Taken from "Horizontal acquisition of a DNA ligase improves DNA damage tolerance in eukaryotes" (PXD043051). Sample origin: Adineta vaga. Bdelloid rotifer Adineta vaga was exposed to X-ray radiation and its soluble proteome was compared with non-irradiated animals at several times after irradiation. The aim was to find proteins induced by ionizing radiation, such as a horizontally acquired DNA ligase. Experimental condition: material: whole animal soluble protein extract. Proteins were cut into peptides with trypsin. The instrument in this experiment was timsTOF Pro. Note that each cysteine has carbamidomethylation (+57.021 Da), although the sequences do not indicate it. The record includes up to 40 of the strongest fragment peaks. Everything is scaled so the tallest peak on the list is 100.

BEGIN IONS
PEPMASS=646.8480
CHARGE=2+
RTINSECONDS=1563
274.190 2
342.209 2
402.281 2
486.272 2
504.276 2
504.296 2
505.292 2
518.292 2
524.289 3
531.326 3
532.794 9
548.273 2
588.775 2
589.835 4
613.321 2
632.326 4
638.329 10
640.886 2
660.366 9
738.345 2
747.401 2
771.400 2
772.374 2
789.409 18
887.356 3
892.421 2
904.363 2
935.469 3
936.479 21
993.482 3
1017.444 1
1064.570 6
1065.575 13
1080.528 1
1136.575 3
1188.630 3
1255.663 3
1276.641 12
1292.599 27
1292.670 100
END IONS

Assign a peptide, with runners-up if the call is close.
#1 DLKFEEEVKR | firm, 99%

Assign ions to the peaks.
402.281 (y_3+), 486.272 (b_4-H2O+), 504.276 (b_4+), 531.326 (y_4+), 532.794 (y_8++), 638.329 (precursor-NH3++), 660.366 (y_5+), 771.400 (y_6-H2O+), 772.374 (y_6-NH3+), 789.409 (y_6+), 936.479 (y_7+), 1064.570 (y_8+)